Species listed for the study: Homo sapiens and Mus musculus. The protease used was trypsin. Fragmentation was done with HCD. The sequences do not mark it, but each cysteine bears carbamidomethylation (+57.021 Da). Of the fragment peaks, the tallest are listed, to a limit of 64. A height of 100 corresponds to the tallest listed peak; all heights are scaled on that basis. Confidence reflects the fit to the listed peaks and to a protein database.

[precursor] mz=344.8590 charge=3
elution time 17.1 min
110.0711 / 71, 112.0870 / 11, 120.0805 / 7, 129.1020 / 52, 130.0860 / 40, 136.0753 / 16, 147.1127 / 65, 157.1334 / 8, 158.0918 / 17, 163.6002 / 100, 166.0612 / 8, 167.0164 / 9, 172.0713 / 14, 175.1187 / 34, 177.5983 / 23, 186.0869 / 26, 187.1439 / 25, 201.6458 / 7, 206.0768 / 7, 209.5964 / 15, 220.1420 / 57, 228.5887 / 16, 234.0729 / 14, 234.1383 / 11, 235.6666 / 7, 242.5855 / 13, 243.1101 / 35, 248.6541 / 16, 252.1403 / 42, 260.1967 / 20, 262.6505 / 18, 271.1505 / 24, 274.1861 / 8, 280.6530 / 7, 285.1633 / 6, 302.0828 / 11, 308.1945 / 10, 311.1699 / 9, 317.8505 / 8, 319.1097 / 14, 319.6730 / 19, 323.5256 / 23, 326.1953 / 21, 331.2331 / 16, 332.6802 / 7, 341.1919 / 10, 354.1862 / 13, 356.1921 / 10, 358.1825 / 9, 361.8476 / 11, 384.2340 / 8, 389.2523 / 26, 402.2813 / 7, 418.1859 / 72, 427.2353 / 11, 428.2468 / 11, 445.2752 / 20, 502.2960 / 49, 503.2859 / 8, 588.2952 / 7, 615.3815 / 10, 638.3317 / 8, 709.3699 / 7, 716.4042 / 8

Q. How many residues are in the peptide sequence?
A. 10 residues in total.

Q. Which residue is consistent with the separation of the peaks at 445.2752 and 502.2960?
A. They sit 57.0208 apart, and that matches glycine (G) (residue mass 57.0215).

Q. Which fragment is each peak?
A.
mz,ion
147.11,y1+ +K
260.20,y2+ +I
331.23,y3+ +A
445.28,y4+ +N
502.30,y5+ +G
615.38,y6+ +L
308.19,y6++
271.15,b3+ +GRG
418.19,b4+ +M(+15.99)
209.60,b4++
588.30,b6+ +LG
129.10,y1-H2O+
130.09,y1-NH3+
428.25,y4-NH3+
354.19,b4-CH4SO+
638.33,b7-CH4SO+
709.37,b8-CH4SO+
323.53,precursor-CH4SO+++
243.11,int. GNA
356.19,int. LGNA
112.09,imm R-NH3

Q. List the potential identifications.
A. GRGM(+15.99)LGNAIK [99%]

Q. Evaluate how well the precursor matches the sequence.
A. The m/z calculates to 344.8588, so the error is +0.6 ppm.